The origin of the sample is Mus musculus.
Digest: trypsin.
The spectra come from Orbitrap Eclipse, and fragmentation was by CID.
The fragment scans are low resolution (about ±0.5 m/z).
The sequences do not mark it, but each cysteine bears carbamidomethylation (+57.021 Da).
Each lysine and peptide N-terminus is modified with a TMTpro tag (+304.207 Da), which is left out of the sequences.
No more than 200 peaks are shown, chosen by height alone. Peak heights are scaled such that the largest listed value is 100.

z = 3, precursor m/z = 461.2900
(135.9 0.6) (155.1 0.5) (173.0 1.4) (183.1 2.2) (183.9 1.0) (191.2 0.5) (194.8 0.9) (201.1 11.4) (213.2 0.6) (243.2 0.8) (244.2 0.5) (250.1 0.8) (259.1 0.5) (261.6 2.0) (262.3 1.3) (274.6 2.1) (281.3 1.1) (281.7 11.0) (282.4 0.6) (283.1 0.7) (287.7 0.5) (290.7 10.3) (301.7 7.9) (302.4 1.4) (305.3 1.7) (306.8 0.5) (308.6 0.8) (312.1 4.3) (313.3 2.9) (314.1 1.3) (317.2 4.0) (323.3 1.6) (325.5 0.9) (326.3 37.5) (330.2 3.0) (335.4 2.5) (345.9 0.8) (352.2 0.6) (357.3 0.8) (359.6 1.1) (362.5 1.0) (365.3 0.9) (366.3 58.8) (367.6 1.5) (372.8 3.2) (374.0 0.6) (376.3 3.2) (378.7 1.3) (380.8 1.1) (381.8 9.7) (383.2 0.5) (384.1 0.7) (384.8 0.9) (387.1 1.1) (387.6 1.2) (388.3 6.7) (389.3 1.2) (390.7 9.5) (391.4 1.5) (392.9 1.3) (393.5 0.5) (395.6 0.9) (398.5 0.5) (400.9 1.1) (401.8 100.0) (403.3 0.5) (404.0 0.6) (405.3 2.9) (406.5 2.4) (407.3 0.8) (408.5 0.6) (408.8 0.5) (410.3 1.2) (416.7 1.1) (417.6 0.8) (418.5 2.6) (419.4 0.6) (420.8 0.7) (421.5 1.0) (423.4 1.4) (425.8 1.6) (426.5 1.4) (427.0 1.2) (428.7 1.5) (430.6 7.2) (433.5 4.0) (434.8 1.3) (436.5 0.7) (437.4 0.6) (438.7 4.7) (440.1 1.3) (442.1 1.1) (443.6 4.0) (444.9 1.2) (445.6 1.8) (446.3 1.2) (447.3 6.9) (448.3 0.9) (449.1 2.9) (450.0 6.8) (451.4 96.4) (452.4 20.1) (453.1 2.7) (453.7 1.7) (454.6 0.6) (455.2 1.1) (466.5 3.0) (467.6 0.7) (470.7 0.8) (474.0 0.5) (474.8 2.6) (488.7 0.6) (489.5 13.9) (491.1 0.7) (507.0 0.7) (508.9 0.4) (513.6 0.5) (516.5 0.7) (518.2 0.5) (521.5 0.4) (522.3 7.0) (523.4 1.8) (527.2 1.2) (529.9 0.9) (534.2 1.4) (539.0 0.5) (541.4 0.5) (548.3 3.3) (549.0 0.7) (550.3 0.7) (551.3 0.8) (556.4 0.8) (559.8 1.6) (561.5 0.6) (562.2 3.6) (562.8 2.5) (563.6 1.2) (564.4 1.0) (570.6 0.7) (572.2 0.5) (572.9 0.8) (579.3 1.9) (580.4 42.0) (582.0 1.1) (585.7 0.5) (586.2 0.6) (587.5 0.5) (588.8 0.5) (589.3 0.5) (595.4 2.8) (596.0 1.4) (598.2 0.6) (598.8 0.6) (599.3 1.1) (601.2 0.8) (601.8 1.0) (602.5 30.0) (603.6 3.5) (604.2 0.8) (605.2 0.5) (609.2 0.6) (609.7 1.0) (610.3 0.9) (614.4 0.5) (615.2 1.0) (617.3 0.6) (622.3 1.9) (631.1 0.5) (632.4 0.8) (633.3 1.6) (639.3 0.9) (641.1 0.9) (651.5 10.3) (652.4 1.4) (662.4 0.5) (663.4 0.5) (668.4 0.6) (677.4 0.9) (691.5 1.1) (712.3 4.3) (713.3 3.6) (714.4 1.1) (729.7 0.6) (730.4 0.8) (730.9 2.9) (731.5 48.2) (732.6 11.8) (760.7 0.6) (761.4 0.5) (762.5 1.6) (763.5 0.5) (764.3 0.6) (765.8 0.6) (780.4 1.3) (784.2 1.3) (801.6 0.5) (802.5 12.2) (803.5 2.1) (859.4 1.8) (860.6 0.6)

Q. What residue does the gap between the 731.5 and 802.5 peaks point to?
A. The gap is 71.0, which matches alanine (A), residue mass 71.0.

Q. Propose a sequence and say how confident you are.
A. ALIEAEK (confidence 0.98)

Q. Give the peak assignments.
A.
290.7	y_2^2+
326.3	y_3^2+
366.3	b_4^2+
376.3	b_1
381.8	y_4-H2O^2+
390.7	y_4^2+
401.8	b_5^2+
447.3	y_5^2+
451.4	y_1
452.4	y_1 13C
466.5	b_6^2+
489.5	b_2
580.4	y_2
602.5	b_3
603.6	b_3 13C
651.5	y_3
652.4	y_3 13C
731.5	b_4
732.6	b_4 13C
802.5	b_5
803.5	b_5 13C

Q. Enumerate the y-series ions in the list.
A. y1, y2, y3, y4 and y5.

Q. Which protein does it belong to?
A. Erlin-2 (Erlin2, Q8BFZ9), residues 214 to 220 (not unique: other genes encoding it, 1).

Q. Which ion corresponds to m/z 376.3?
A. It is b_1 at m/z 376.3: the first residue (A), charge 1+.

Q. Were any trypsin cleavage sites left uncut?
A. There are none.